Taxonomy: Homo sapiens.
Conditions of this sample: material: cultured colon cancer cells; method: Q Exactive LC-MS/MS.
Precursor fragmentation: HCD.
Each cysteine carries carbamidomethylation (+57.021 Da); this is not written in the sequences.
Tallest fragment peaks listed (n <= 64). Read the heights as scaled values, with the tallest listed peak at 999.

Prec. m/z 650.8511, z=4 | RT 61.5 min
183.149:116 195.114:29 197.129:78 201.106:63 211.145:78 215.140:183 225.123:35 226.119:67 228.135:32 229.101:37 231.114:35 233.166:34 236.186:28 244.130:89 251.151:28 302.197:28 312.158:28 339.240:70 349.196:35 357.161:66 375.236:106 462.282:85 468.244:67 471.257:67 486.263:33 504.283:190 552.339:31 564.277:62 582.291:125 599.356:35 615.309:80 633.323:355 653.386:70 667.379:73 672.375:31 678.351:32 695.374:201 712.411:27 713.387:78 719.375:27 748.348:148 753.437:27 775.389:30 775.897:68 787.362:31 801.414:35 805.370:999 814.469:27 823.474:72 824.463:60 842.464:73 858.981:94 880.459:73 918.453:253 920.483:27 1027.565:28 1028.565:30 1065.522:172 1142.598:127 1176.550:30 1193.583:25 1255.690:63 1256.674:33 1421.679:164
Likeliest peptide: ELDKNLKPIKPMQFLGDEETVR
Confidence: confident, 99%
Modified residues: none; Formula: C115H190N30O36S; Calculated mass: 2599.3680 Da; Explained intensity: 73%; Backbone bonds with an ion: 14 of 21; Organism: Homo sapiens; Neutral mass: 2599.375 Da; Order not shown by the fragments: L2-K4, N5-L6, P8-I9, P11-M12, T20-R22
Fragment ions: 375.236 y3 +TVR; 504.283 y4 +E; 633.323 y5 +E; 748.348 y6 +D; 805.370 y7 +G; 918.453 y8 +L; 1065.522 y9 +F; 1193.583 y10 +Q; 1421.679 y12 +PM; 775.389 y13^2 +K; 880.459 y15^2 +PI; 824.463 y21^3; 486.263 b4; 713.387 b6 +NL; 244.130 y4-17^2; 615.309 y5-18; 787.362 y7-18; 1176.550 y10-17; 225.123 b2-18; 468.244 b4-18; 582.291 b5-18; 695.374 b6-18; 823.474 b7-18; 215.140 a2; 183.149 internal-PI-28; 201.106 internal-PM-28; 211.145 internal-PI; 228.135 internal-NL; 229.101 internal-PM; 339.240 internal-LKP; 357.161 internal-PMQ; 471.257 internal-LDKN